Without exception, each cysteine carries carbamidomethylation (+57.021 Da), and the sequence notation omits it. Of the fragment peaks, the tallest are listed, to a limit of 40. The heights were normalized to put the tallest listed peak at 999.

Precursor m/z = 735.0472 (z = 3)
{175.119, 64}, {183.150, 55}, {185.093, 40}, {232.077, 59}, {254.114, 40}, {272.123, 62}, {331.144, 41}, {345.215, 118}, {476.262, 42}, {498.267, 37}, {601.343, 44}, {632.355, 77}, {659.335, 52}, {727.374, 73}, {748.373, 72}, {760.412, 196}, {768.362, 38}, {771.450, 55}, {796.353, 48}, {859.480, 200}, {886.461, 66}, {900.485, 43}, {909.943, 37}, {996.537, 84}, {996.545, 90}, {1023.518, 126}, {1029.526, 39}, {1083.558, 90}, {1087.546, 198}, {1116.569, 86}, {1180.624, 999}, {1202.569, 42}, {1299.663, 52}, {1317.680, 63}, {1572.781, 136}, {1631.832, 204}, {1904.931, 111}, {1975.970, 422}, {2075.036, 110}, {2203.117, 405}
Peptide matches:
1. KVACIGAWHPSHVQWTVAR: 99%
Molecular formula: C100H151N31O24S | Calculated mass: 2202.1269 Da | Precursor mass error: -3.2 ppm | Matched intensity: 62% | Backbone bonds with an ion: 12 of 18 | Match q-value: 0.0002 | Taxon: Verticillium dahliae | Observed mass: 2202.120 Da | Stretches of unproven order: C4-I5, G6-W8, W15-A18
Explained peaks: y1 (175.119), y5 (632.355), y6 (760.412), y7 (859.480), y8 (996.537), y9 (1083.558), y10 (1180.624), y11 (1317.680), y14 (1631.832), y16 (1904.931), y17 (1975.970), y18 (2075.036), b8 (886.461), b9 (1023.518), y11-H2O (1299.663), internal PS (185.093), internal AC (232.077), internal VAC (331.144)

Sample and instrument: This one is from Verticillium dahliae JR2. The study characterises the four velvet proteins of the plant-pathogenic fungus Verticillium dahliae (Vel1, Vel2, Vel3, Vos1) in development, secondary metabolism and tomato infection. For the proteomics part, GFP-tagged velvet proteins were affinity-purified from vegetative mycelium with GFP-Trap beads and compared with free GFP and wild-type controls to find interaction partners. Experimental condition: strain: JR2; material: mycelium; medium: potato dextrose medium; time: 72 h growth; extract: GFP-Trap affinity pull-down. Digested with trypsin. Data acquired on Q Exactive HF. Note that fragments of known charge are reported as if singly charged.